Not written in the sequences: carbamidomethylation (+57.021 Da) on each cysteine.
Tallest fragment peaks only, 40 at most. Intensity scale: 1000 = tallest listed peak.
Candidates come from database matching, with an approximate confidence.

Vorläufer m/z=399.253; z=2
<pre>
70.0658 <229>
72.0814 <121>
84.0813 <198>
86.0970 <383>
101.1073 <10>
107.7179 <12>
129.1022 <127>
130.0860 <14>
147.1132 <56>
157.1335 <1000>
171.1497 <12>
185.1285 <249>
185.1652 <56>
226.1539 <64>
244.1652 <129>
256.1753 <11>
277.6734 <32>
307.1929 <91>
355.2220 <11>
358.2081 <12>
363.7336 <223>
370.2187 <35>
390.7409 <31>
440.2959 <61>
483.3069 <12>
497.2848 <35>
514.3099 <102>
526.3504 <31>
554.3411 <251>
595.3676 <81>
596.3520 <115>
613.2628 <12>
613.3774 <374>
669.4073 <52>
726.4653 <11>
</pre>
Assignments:
m/z 147.11: y1
m/z 244.17: y2
m/z 358.21: y3
m/z 514.31: y4
m/z 613.38: y5
m/z 307.19: y5++
m/z 726.47: y6
m/z 363.73: y6++
m/z 185.13: b2
m/z 440.30: b4
m/z 554.34: b5
m/z 277.67: b5++
m/z 129.10: y1-H2O
m/z 130.09: y1-NH3
m/z 226.15: y2-H2O
m/z 497.28: y4-NH3
m/z 596.35: y5-NH3
m/z 355.22: y6-NH3++
m/z 157.13: a2
m/z 390.74: precursor-NH3++
m/z 256.18: int. VR
m/z 370.22: int. VRN
m/z 483.31: int. IVRN
m/z 70.07: imm P
m/z 72.08: imm V
m/z 84.08: imm K-NH3
m/z 86.10: imm L/I
m/z 101.11: imm K
Hits: {"AIVRNPK": "high, 99%"}
Molecular formula: C35H64N12O9; Calculated monoisotopic mass: 796.4919 Da; Backbone bonds with an ion: 6 of 6; Measured neutral mass: 796.491 Da; Order not shown by the fragments: none

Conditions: Digested with trypsin.